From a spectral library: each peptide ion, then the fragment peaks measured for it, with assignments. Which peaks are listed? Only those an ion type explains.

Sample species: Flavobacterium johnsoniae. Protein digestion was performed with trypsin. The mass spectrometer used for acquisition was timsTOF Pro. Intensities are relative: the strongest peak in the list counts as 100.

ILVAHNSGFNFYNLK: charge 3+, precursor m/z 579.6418
1510.751 = 100% y13+
1623.818 = 69% y14+
755.878 = 51% y13++
537.301 = 46% y4+
706.337 = 38% y12++
1203.580 = 35% y10+
670.819 = 23% y11++
1089.533 = 16% y9+
939.499 = 15% b9+
792.428 = 13% b8+
747.356 = 13% y13-NH3++
541.948 = 12% y14+++
374.239 = 12% y3+
684.382 = 11% y5+
326.244 = 7% b3+
Confidence in the match: 0.99